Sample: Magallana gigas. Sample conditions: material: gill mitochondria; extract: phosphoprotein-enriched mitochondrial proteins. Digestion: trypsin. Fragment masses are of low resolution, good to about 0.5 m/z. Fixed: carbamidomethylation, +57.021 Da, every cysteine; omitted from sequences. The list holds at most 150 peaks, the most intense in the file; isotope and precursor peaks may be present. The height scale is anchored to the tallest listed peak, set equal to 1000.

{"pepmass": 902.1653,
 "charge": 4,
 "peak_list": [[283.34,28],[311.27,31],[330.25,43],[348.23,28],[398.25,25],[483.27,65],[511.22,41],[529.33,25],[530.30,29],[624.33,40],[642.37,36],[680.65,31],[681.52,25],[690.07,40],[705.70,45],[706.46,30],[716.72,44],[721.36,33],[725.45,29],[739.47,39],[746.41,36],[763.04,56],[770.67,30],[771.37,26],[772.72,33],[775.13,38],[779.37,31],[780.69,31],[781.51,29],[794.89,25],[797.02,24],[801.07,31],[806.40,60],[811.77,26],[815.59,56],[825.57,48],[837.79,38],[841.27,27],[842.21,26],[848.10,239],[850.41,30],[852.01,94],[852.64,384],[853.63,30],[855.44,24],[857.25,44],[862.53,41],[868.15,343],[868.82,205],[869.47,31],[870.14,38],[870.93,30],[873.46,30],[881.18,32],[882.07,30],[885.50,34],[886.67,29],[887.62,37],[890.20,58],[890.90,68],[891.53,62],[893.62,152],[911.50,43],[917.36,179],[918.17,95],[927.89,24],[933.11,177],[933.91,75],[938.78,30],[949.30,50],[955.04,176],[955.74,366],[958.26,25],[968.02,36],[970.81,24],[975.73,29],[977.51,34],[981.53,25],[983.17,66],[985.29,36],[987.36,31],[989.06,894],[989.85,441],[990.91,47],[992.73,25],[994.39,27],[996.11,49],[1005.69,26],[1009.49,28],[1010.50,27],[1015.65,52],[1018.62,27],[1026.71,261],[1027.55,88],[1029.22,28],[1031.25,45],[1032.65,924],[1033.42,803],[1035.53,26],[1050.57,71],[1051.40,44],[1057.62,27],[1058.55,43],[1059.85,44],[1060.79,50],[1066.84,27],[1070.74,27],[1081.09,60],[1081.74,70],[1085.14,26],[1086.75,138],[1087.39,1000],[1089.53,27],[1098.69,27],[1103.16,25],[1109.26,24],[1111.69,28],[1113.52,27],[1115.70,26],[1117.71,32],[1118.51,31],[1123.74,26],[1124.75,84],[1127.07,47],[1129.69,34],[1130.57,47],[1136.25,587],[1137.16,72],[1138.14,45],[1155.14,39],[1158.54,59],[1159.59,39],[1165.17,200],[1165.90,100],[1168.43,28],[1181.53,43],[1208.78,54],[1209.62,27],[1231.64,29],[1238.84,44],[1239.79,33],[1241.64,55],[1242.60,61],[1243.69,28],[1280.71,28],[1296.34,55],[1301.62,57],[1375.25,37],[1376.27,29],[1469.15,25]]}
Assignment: ISFYMTNFGEEATHIGSASALHPEDMVFGQYR [very strong]
Chemical formula: C161H233N41O50S2
Monoisotopic mass: 3604.6391 Da
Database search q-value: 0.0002
Residues the ladder does not order: T6-N7, G9-I15, G16-H22, P23-R32
Annotation:
348.23	b3
511.22	b4
642.37	b5
868.15	y24+++
917.36	y25+++
933.11	y17++
989.06	y27+++
1026.71	y28-H2O+++
1032.65	y28+++
1136.25	y30+++
1165.17	y31+++
1241.64	y10